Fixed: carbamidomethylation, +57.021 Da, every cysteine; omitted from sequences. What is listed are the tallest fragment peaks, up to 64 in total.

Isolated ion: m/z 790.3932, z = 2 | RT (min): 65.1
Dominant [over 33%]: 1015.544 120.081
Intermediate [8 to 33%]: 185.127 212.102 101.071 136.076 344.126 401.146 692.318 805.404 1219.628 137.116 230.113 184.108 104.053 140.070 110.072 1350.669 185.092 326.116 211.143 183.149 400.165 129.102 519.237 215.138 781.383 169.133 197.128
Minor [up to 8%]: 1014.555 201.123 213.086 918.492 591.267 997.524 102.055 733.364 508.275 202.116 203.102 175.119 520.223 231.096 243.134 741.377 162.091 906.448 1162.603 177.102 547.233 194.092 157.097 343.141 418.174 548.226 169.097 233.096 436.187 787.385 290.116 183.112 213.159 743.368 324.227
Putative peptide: QTMGFPLLTYQDR[Label:13C(6)15N(4)]
How sure: 99%
Formula: C64[13C]6H108N14[15N]4O21S; Mass error: -1.4 ppm; Backbone bonds with an ion: 9 of 12; From protein: DNA-directed RNA polymerase I subunit RPA2 (POLR1B, Q9H9Y6); Position in protein: 694-706; Residues whose order the peaks leave open: Q1-T2, Y10-D12
Explained peaks:
a1+ 101.071
immonium M 104.053
immonium F 120.081
immonium Y 136.076
int. PL-CO 183.149
y1+ 185.127
int. LT-H2O 197.128
a2+ 202.116
int. PL 211.143
b2-H2O+ 212.102
b2-NH3+ 213.086
int. LT 215.138
b2+ 230.113
int. TM 233.096
int. TMG 290.116
int. PLL 324.227
b3-H2O+ 343.141
b3-NH3+ 344.126
b4-H2O+ 400.165
b4-NH3+ 401.146
b4+ 418.174
y8++ 508.275
b5-H2O+ 547.233
y4+ 591.267
y5+ 692.318
precursor-H2O++ 781.383
y6-H2O+ 787.385
y6+ 805.404
y7+ 918.492
y8-H2O+ 997.524
y8+ 1015.544
y9+ 1162.603
y10+ 1219.628
y11+ 1350.669

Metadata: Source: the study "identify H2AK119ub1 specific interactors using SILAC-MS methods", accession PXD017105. The sample comes from Homo sapiens. The sample: strain: HEK293T; material: nuclear extract pull-down; extract: mononucleosome pull-down, in-gel digest; bait: H2AK119ub1 mononucleosome and unmodified H2A mononucleosome mixed. enzyme=trypsin. Instrument = Q Exactive; fragmentation = HCD.